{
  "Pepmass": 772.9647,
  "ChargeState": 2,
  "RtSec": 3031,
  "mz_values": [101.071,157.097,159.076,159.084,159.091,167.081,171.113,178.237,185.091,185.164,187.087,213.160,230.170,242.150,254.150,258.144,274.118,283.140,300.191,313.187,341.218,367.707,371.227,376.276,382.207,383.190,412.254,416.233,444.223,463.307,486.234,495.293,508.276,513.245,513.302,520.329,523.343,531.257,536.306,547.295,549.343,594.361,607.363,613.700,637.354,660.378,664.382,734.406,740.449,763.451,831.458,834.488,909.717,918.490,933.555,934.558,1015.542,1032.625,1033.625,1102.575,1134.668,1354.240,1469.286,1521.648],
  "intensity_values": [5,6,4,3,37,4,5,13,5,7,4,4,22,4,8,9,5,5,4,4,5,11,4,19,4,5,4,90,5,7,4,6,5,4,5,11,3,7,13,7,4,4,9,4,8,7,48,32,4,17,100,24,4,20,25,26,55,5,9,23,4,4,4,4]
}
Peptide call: VLQATVVAVGSGSK(tmt)
Estimated probability: 99%
Other contenders: none close
Calculated mass: 1543.9136 Da; Precursor error: +0.8 ppm; Share of listed intensity explained: 32%; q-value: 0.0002; Source protein: 10 kDa heat shock protein, mitochondrial (A0ABI7YC17); Species: Felis catus; Precursor neutral mass: 1543.915 Da
Peaks accounted for: 101.071 (imm(Q)), 185.164 (a2), 213.160 (b2), 230.170 (tag ion), 300.191 (int(TVV)), 313.187 (int(LQA)), 341.218 (b3), 371.227 (int(ATVV)), 376.276 (y1), 412.254 (b4), 463.307 (y2), 495.293 (b5-H2O), 513.302 (b5), 520.329 (y3), 594.361 (b6-H2O), 607.363 (y4), 664.382 (y5), 763.451 (y6), 834.488 (y7), 933.555 (y8), 934.558 (y8 isotope), 1032.625 (y9)

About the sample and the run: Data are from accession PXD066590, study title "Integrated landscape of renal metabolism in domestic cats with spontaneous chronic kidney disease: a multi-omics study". In terms of species, the sample is from Felis catus. Sample details: material: kidney medulla. The proteins had been digested by trypsin. The peptides were measured on Orbitrap Fusion Lumos.